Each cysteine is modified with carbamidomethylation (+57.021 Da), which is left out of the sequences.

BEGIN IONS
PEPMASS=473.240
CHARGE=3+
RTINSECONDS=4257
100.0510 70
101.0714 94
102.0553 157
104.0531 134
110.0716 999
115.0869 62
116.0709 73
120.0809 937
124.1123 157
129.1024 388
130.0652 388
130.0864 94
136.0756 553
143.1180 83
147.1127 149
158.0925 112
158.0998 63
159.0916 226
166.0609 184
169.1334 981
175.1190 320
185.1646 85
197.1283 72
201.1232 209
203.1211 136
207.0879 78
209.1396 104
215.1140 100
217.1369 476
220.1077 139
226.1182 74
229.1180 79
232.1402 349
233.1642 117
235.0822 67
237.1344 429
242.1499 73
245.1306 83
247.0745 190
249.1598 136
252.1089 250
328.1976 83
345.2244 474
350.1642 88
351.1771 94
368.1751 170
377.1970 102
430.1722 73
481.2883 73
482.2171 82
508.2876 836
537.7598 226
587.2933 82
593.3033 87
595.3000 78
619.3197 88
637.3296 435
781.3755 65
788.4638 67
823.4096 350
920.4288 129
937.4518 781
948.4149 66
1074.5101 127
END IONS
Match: LMVHNWEYLGR
Conf.: firm, 99%
Runners-up: none
Matched intensity: 60% | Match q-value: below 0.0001 | Protein match: V-type proton ATPase subunit H (atp6v1h, A0A8C4I272) | Residues: 457-467 | Organism: Dicentrarchus labrax
What each peak is: 175.1190 is y1, 232.1402 is y2, 345.2244 is y3, 508.2876 is y4, 637.3296 is y5, 823.4096 is y6, 937.4518 is y7, 1074.5101 is y8, 537.7598 is y8^2+, 587.2933 is y9^2+, 245.1306 is b2, 595.3000 is b5, 781.3755 is b6, 158.0925 is y1-17, 215.1140 is y2-17, 328.1976 is y3-17, 619.3197 is y5-18, 920.4288 is y7-17, 217.1369 is a2, 209.1396 is int. VH-28, 237.1344 is int. VH, 252.1089 is int. HN, 351.1771 is int. VHN, 368.1751 is int. MVH, 430.1722 is int. NWE, 482.2171 is int. MVHN, 102.0553 is immonium E, 104.0531 is immonium M, 110.0716 is immonium H, 136.0756 is immonium Y, 159.0916 is immonium W

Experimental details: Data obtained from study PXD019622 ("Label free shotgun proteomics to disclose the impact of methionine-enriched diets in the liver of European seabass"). The sample was obtained from Dicentrarchus labrax. The sample: material: liver; time: 85 days of feeding. The digestion used trypsin. Tandem mass spectra were obtained on Q Exactive.